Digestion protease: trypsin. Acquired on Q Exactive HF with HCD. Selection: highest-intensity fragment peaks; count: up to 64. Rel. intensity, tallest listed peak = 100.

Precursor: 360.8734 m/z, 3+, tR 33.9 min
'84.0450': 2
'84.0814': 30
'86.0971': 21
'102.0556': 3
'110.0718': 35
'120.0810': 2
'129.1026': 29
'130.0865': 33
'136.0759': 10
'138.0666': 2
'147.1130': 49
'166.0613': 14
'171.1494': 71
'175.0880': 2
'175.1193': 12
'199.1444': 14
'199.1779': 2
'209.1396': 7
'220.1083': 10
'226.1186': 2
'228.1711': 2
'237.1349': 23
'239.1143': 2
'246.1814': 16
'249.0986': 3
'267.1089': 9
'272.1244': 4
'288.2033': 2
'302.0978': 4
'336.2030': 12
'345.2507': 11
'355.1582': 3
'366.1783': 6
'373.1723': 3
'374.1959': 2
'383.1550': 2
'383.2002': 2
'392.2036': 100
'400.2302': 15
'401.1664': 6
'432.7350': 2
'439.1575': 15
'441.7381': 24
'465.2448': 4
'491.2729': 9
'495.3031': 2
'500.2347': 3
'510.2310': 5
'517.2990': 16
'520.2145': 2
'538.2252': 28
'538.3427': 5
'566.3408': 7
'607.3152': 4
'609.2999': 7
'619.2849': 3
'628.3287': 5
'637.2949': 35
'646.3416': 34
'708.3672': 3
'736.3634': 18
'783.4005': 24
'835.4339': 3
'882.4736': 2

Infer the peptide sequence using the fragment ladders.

The uncharged mass of the precursor at m/z 360.8734 (3+) is 1079.598 Da.

y fragments, read from the C-terminus, starting with one water and one proton (19.018):
y1 147.1130: +128.0952 = K
y2 246.1814: +99.0684 = V
y3 345.2507: +99.0693 = V
y5 517.2990: +172.0483 = a gap, perhaps D + G
y6 646.3416: +129.0426 = E
y7 783.4005: +137.0589 = H
y8 882.4736: +99.0731 = V
Delta (MH+ - last y): 198.13 = possibly V + V

b ladder, read from the N-terminal end, beginning with a proton (1.007):
b2 199.1444: +198.1371 = possibly V + V
b 736.3634: +537.2190 = a gap that this step does not resolve
b 835.4339: +99.0705 = V
Last b ion to MH+ minus water: 227.16 = a gap, perhaps K + V

From these steps alone: <198.1371>VHE<172.0483>VVK.

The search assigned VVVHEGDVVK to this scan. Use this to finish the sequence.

The gap of 198.1371 is VV, calculated 198.137.
The gap of 172.0483 is GD, calculated 172.048.
The whole peptide comes to 1079.598 Da, against 1079.598 measured.

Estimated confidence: 0.99
Annotation: imm E-H2O = 84.0450 | imm K-NH3 = 84.0814 | imm E = 102.0556 | imm H = 110.0718 | y1-H2O = 129.1026 | y1-NH3 = 130.0865 | y1 = 147.1130 | a2 = 171.1494 | b2 = 199.1444 | int VH-CO = 209.1396 | y2-H2O = 228.1711 | int VH = 237.1349 | int HE-CO = 239.1143 | y2 = 246.1814 | int HE-H2O = 249.0986 | int HE = 267.1089 | int GDV = 272.1244 | int EGD = 302.0978 | int VVH = 336.2030 | y3 = 345.2507 | int VHE = 366.1783 | y7-H2O++ = 383.2002 | y7++ = 392.2036 | int EGDV = 401.1664 | y8-H2O++ = 432.7350 | int HEGD = 439.1575 | y8++ = 441.7381 | int VVHE = 465.2448 | y9++ = 491.2729 | y5 = 517.2990 | y6-H2O = 628.3287 | y6 = 646.3416 | a7 = 708.3672 | b7 = 736.3634 | y7 = 783.4005 | b8 = 835.4339 | y8 = 882.4736